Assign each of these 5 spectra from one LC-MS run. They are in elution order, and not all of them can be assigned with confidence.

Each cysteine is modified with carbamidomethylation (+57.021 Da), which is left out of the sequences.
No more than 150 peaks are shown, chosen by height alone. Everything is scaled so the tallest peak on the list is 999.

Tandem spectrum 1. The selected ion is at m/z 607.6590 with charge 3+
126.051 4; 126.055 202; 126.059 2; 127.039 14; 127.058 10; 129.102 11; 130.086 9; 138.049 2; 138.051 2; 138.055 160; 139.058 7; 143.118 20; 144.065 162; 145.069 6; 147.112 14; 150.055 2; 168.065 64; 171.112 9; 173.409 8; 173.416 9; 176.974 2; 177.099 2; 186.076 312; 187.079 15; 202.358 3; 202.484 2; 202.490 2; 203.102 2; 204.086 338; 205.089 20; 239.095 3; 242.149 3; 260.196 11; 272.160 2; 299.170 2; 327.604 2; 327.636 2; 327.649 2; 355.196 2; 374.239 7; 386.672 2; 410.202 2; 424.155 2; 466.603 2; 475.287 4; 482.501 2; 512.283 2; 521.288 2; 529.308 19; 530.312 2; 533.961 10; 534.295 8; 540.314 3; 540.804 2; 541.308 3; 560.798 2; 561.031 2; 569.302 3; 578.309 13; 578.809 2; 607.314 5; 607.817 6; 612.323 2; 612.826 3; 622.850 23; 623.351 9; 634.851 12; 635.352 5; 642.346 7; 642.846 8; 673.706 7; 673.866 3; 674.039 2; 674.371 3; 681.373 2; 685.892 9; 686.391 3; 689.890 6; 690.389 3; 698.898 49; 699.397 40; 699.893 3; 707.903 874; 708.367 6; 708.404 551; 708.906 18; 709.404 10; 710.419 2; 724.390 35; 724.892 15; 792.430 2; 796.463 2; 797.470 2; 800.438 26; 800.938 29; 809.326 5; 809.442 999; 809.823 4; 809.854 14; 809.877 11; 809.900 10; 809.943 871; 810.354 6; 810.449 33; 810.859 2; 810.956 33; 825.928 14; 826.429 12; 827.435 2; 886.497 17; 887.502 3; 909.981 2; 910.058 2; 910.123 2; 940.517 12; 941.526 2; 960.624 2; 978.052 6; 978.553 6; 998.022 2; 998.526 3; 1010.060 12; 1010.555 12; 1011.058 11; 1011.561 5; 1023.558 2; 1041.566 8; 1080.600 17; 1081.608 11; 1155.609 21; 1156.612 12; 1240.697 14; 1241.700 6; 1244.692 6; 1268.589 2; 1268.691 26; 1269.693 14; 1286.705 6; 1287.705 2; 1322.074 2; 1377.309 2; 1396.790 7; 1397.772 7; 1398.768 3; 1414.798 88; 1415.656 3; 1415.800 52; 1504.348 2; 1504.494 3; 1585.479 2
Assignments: no ion series assigned
Proposed peptides: unidentified

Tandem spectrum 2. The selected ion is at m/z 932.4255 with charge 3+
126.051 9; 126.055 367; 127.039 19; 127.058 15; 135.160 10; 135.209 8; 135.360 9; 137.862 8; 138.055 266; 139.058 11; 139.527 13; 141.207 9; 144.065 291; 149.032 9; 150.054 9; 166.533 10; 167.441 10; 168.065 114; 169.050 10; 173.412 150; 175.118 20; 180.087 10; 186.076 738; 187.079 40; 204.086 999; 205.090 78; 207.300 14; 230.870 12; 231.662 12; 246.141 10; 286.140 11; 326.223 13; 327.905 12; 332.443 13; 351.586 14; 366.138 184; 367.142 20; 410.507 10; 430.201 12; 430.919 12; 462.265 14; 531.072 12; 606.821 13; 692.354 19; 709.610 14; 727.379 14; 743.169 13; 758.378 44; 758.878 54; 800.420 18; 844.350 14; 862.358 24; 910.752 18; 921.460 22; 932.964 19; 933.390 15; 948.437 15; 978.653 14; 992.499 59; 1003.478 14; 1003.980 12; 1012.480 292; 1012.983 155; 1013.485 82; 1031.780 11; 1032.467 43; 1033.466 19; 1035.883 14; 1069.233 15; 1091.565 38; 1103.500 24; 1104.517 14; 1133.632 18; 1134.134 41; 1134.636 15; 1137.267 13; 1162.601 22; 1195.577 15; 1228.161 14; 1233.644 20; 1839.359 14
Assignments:
* 175.118 = y1
* 462.265 = y4
* 692.354 = y6
* 921.460 = y8
* 992.499 = y9
* 1091.565 = y10
* 1162.601 = y11
* 1233.644 = y12
* 862.358 = b8
* 1032.467 = b10
* 1103.500 = b11
* 844.350 = b8-H2O
* 138.055 = HexNAc fragment
* 144.065 = HexNAc fragment
* 168.065 = HexNAc-2H2O
* 186.076 = HexNAc-H2O
* 204.086 = HexNAc
* 366.138 = HexHexNAc
* 1012.480 = Y0++
* 139.058 = HexNAc fragment M+1
* 187.079 = HexNAc-H2O M+1
* 205.090 = HexNAc M+1
* 367.142 = HexHexNAc M+1
* 1012.983 = Y0++ M+1
* 1013.485 = Y0++ M+2
* 1033.466 = b10 M+1
Proposed peptides:
  SCLTEAEAAVATQETSTVR + O-linked sugar of composition HexNAc3Hex1 (+771.291 Da) (site open) (confidence 0.90)

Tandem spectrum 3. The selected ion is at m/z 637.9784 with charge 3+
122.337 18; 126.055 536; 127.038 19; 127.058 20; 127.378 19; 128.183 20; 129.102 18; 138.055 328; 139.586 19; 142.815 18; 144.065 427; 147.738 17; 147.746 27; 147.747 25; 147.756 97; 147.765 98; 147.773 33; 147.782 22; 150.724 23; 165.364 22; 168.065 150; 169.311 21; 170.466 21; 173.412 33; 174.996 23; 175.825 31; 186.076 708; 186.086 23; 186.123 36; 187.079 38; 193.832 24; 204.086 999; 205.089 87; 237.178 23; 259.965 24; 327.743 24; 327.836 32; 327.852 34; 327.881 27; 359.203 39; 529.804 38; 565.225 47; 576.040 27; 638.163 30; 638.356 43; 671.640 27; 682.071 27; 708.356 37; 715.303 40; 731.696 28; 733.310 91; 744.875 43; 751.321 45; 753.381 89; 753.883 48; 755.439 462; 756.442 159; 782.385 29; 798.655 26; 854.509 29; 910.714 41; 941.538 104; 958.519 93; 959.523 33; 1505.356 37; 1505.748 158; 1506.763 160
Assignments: no ion series assigned
Proposed peptides: unidentified

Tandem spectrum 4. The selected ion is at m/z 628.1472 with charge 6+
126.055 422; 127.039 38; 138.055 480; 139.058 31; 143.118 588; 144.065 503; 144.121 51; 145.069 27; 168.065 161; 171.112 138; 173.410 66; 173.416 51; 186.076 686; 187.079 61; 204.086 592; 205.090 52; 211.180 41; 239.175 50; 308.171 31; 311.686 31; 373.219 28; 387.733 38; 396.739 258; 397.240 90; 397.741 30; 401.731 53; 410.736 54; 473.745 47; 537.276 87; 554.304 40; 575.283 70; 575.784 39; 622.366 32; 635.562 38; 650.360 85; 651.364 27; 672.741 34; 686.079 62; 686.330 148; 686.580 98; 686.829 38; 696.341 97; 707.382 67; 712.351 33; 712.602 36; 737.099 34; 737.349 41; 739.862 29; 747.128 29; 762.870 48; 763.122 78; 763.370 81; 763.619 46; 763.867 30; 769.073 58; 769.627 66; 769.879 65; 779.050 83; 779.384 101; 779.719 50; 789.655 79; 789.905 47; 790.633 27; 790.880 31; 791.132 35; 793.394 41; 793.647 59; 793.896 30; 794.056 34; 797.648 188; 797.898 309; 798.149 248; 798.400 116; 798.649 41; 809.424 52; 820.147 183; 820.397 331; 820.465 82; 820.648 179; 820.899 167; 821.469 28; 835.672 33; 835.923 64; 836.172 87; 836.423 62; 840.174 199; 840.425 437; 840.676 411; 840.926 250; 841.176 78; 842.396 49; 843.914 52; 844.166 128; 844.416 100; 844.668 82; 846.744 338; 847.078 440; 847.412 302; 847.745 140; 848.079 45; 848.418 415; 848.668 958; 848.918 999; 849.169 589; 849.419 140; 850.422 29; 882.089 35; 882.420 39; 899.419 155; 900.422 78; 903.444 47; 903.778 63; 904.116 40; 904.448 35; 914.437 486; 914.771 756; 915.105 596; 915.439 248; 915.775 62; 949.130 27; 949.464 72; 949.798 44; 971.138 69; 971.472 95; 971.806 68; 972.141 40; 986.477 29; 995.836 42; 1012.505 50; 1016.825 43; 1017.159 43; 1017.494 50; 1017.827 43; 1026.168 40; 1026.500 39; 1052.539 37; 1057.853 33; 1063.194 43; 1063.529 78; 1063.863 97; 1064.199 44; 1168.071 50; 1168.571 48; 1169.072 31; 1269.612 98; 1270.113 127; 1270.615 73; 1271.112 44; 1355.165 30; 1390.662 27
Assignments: no ion series assigned
Proposed peptides: none found

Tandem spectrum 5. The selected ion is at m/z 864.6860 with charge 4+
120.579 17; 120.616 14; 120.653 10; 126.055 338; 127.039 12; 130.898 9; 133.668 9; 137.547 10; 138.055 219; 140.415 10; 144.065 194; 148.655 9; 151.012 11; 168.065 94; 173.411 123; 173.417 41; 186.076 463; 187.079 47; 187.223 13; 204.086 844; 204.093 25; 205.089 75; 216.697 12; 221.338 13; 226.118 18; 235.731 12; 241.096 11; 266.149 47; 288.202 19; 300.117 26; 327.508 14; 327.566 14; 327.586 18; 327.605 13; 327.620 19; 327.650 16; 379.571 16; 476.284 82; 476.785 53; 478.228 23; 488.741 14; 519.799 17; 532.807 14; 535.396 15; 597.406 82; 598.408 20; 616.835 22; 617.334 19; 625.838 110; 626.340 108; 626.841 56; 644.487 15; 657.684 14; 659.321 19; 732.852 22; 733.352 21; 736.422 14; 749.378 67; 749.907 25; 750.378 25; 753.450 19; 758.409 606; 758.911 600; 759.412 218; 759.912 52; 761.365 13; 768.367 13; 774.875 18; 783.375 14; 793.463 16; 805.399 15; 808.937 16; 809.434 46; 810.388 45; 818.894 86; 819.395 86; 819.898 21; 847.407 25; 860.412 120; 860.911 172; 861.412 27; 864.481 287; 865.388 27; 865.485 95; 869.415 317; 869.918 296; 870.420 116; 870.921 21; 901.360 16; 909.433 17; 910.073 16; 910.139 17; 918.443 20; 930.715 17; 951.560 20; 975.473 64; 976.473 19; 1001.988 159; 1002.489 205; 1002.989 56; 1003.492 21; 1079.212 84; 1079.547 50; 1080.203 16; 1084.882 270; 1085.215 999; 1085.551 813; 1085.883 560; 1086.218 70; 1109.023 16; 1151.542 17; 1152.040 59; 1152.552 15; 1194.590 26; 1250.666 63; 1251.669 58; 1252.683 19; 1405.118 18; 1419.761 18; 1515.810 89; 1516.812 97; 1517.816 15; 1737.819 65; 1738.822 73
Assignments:
* 288.202 = y2
* 597.406 = y5
* 951.560 = y8
* 476.284 = y8++
* 519.799 = y9++
* 1250.666 = y11
* 625.838 = y11++
* 1515.810 = y14
* 758.409 = y14++
* 808.937 = y15++
* 749.378 = b7
* 975.473 = b9
* 659.321 = b13++
* 732.852 = b14++
* 783.375 = b15++
* 818.894 = b16++
* 1737.819 = b17
* 869.415 = b17++
* 1001.988 = b20++
* 1151.542 = b23++
* 616.835 = y11-H2O++
* 860.412 = b17-H2O++
* 860.911 = b17-NH3++
* 909.433 = b18-NH3++
* 138.055 = HexNAc fragment
* 144.065 = HexNAc fragment
* 168.065 = HexNAc-2H2O
* 186.076 = HexNAc-H2O
* 204.086 = HexNAc
* 1084.882 = Y0+++
* 226.118 = internal QP
* 266.149 = internal PPA
* 300.117 = internal PDS
* 478.228 = internal PPAPD
* 187.079 = HexNAc-H2O M+1
* 205.089 = HexNAc M+1
* 476.785 = y8++ M+1
* 598.408 = y5 M+1
* 617.334 = y11-H2O++ M+1
* 626.340 = y11++ M+1
* 626.841 = y11++ M+2
* 733.352 = b14++ M+1
* 750.378 = b7 M+1
* 758.911 = y14++ M+1
* 759.412 = y14++ M+2
* 759.912 = y14++ M+3
* 819.395 = b16++ M+1
* 819.898 = b16++ M+2
* 861.412 = b17-NH3++ M+1
* 869.918 = b17++ M+1
* 870.420 = b17++ M+2
* 870.921 = b17++ M+3
* 976.473 = b9 M+1
* 1002.489 = b20++ M+1
* 1002.989 = b20++ M+2
* 1003.492 = b20++ M+3
* 1085.215 = Y0+++ M+1
* 1085.551 = Y0+++ M+2
* 1085.883 = Y0+++ M+3
* 1251.669 = y11 M+1
* 1516.812 = y14 M+1
* 1517.816 = y14 M+2
* 1738.822 = b17 M+1
Proposed peptides:
  HRGQAAQPEPSTGFTATPPAPDSPQEPLVLR with O-linked sugar of composition HexNAc1 (+203.079 Da) (unlocalised) (confidence 0.90)

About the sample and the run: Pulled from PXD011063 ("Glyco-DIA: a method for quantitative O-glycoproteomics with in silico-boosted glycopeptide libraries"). Sample from Homo sapiens. Method development for quantitative O-glycoproteomics using data-independent acquisition with a spectral library of core1 O-glycopeptides built from cell lines and human serum. Serum digested with trypsin after RapiGest, reduction and alkylation; C18 cleanup; neuraminidase desialylation; Jacalin lectin weak affinity chromatography for T/Tn glycopeptides; high-pH fractionation; Orbitrap Fusion HCD DDA. Conditions of this sample: material: cells; extract: tryptic digest, VVA lectin enrichment (Tn glycopeptides). The protease here was trypsin. Fragmentation: HCD; instrument: Orbitrap Fusion.